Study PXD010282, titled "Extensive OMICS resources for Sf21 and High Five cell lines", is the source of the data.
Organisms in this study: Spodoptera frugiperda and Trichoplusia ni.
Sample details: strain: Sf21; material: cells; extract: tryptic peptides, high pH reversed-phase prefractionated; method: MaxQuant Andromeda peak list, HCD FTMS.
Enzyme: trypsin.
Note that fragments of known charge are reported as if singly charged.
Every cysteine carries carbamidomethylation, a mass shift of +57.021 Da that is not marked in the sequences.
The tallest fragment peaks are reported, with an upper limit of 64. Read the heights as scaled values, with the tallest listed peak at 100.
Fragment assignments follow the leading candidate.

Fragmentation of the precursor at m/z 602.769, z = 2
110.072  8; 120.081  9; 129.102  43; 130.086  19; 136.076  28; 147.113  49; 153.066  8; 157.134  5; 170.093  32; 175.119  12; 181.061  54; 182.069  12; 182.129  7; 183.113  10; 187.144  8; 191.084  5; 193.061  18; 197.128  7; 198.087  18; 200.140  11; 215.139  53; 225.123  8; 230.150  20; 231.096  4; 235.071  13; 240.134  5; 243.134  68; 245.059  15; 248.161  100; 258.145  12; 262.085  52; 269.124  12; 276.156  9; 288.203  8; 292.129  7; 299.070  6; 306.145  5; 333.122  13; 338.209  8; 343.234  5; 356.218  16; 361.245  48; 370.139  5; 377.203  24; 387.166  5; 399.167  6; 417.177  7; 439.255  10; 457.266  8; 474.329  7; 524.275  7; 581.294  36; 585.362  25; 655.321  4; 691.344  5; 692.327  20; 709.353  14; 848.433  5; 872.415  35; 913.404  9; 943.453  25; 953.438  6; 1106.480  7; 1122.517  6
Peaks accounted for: 120.081 = F immonium; 129.102 = y1-H2O+; 130.086 = y1-NH3+; 136.076 = Y immonium; 147.113 = y1+; 198.087 = b2-CH4SO+; 245.059 = b2-NH3+; 258.145 = y2-H2O+; 262.085 = b2+; 269.124 = b3-CH4SO+; 276.156 = y2+; 306.145 = int. GFT; 333.122 = b3+; 377.203 = y3+; 524.275 = y4+; 581.294 = y5+; 691.344 = y6-H2O+; 692.327 = y6-NH3+; 709.353 = y6+; 872.415 = y7+; 943.453 = y8+
Top candidate: NM[+15.9949]AYQGFTEK, probability 0.99
Mods: oxidation on M2 | Formula: C52H77N13O18S | Calculated monoisotopic mass: 1203.5230 Da | Explained intensity: 40% | Backbone bonds with an ion: 8 of 9 | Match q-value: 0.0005 | Observed mass: 1203.523 Da | Order taken from the database: N1-M2